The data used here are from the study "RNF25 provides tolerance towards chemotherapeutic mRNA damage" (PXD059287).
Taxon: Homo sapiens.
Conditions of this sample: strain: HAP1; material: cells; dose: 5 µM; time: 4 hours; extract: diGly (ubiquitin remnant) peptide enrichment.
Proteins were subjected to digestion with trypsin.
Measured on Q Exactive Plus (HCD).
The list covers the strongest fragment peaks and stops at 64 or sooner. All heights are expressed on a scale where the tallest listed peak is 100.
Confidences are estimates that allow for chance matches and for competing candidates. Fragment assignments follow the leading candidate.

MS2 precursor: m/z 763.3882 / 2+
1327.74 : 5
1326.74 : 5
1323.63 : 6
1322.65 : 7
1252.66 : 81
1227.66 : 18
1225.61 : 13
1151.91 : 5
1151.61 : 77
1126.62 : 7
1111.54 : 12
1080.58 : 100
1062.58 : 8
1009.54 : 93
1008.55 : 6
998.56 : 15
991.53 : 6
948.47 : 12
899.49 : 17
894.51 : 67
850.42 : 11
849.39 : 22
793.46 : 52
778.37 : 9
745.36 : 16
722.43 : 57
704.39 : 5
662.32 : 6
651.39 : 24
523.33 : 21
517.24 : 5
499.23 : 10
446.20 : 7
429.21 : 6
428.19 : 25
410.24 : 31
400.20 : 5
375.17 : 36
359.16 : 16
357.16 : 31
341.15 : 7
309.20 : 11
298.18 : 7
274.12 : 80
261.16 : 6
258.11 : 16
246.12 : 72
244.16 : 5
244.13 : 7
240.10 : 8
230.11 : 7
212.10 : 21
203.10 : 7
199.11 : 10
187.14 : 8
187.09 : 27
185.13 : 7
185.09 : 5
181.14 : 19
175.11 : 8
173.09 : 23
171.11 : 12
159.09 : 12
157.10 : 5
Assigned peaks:
y1 +R[+6.0201]: 181.14
y2 +Q: 309.20
y3 +T: 410.24
y4 +I: 523.33
y5 +Q: 651.39
y6 +A: 722.43
y7 +A: 793.46
y8 +T: 894.51
y9 +D: 1009.54
y10 +A: 1080.58
y11 +A: 1151.61
y12 +T: 1252.66
b2 +SW: 274.12
b3 +T: 375.17
b4 +A: 446.20
b5 +A: 517.24
y9-H2O: 991.53
b3-H2O: 357.16
b4-H2O: 428.19
b5-H2O: 499.23
a2: 246.12
int. TA: 173.09
int. TQ-H2O: 212.10
int. TQ: 230.11
int. TAA: 244.13
int. AAD: 258.11
int. TAAD: 359.16
Imm-W: 159.09
Proposed sequence: SWTAADTAAQITQR[+6.0201]
Est. probability: 0.99
Formula: C58[13C]6H102N20O23
Precursor error: -0.6 ppm
Bonds covered: 12 of 13
Measured neutral mass: 1524.762 Da
Residues whose order the peaks leave open: S1-W2